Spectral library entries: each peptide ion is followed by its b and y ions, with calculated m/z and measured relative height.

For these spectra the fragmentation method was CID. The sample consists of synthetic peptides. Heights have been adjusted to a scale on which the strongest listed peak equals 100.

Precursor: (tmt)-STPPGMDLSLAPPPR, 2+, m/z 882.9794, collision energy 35
317.2022 13 b1
369.2245 3 y3
418.2499 31 b2
466.2773 36 y4
515.3027 2 b3
537.3143 9 y5
577.3054 2 y11^2
625.8317 5 y12^2
650.3984 6 y6
669.3769 3 b5
674.3581 50 y13^2
724.8820 2 y14^2
737.4304 7 y7
800.4174 5 b6
850.5145 100 y8
915.4443 43 b7
965.5414 7 y9
1028.5284 5 b8
1096.5819 3 y10
1115.5604 5 b9
1153.6034 9 y11
1228.6445 8 b10
1250.6561 16 y12
1299.6816 27 b11
1347.7090 64 y13
1448.7566 8 y14
1590.8398 2 b14

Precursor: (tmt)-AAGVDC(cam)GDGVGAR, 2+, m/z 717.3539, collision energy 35
301.2073 8 b1
303.1775 1 y3
372.2444 6 b2
402.2459 1 y4
429.2659 8 b3
459.2674 100 y5
528.3343 13 b4
574.2944 2 y6
631.3158 3 y7
643.3613 77 b5
791.3464 68 y8
803.3919 3 b6
860.4134 3 b7
906.3734 12 y9
975.4403 81 b8
1005.4418 2 y10
1032.4618 4 b9
1062.4633 8 y11
1131.5302 5 b10
1133.5004 10 y12
1188.5516 2 b11
1259.5887 4 b12

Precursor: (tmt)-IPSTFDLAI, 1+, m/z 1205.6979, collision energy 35
343.2543 5 b1
527.3391 3 b3
628.3867 6 b4
775.4551 8 b5
863.4509 34 y8
890.4821 100 b6
1003.5662 49 b7
1074.6033 70 b8

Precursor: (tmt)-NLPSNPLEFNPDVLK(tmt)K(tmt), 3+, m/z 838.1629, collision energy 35
344.2131 30 b1
367.2704 3 y2^2
376.2757 19 y1
423.8125 5 y3^2
457.2972 42 b2
473.3467 61 y4^2
530.8602 3 y5^2
554.3500 2 b3
579.3865 54 y6^2
636.4080 11 y7^2
641.3820 7 b4
709.9422 44 y8^2
733.5336 21 y2
755.4249 81 b5
774.4635 12 y9^2
846.6177 15 y3
852.4777 2 b6
879.5319 38 y11^2
936.5534 7 y12^2
945.6861 22 y4
965.5618 14 b7
980.0694 7 y13^2
1028.5958 100 y14^2
1060.7130 11 y5
1069.1066 29 b15^2
1085.1378 13 y15^2
1094.6044 31 b8
1157.7659 74 y6
1241.6727 10 b9
1271.8087 16 y7
1355.7157 20 b10
1418.8772 10 y8
1452.7684 2 b11
1547.9198 5 y9
1567.7954 13 b12
1666.8638 1 b13
1758.0565 2 y11
1779.9479 1 b14

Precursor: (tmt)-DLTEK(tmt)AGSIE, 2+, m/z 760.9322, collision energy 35
345.1971 19 b1
458.2812 7 b2
523.3184 22 b5^2
559.3289 31 b3
587.3476 20 b7^2
630.8636 100 b8^2
687.4056 54 b9^2
688.3715 19 b4
833.4930 19 y6
962.5356 8 y7
1045.6294 4 b5
1063.5833 13 y8
1116.6665 2 b6
1173.6880 1 b7
1176.6674 15 y9
1260.7200 1 b8

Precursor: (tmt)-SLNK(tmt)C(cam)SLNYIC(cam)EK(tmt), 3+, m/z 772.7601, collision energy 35
317.2022 2 b1
333.1781 1 y3^2
376.2757 14 y1
430.2863 1 b2
451.2972 4 b4^2
505.3183 10 y2
531.3125 9 b5^2
544.3292 3 b3
574.8286 16 b6^2
631.3705 11 b7^2
665.3490 50 y3
688.3920 100 b8^2
708.3467 3 y9^2
778.4330 9 y4
826.4658 33 b10^2
886.9756 6 y10^2
901.5871 2 b4
906.4811 10 b11^2
941.4964 16 y5
943.9971 7 y11^2
971.0024 18 b12^2
1000.5391 7 y12^2
1055.5393 15 y6
1061.6178 2 b5
1148.6498 1 b6
1168.6234 2 y7
1255.6554 2 y8
1261.7339 2 b7
1375.7767 2 b8
1415.6860 2 y9
1538.8401 2 b9
1651.9242 1 b10

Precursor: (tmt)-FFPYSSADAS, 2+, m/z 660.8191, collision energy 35
363.1510 14 y4
377.2386 21 b1
450.1831 14 y5
524.3070 100 b2
537.2151 29 y6
621.3598 29 b3
784.4232 71 b4
797.3312 36 y8
871.4551 36 b5
944.3996 7 y9
958.4872 36 b6
1029.5243 36 b7
1144.5513 43 b8

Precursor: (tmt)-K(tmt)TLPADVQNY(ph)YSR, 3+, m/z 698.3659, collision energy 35
262.1510 2 y2
294.2177 8 b1^2
344.7415 31 b2^2
391.6471 1 y5^2
401.2836 82 b3^2
425.2143 4 y3
449.8099 3 b4^2
485.3285 20 b5^2
505.2106 3 y7^2
542.8420 100 b6^2
587.4281 5 b1
592.3762 20 b7^2
598.2426 2 y9^2
646.7690 12 y10^2
656.4055 26 b8^2
668.2440 10 y4
688.4758 4 b2
713.4269 8 b9^2
782.2869 14 y5
801.5599 16 b3
834.9418 10 b10^2
910.3455 1 y6
916.4734 6 b11^2
959.9894 13 b12^2
969.6497 22 b5
1009.4139 37 y7
1084.6766 4 b6
1124.4408 8 y8
1183.7451 3 b7
1195.4779 6 y9
1292.5308 28 y10
1405.6147 1 y11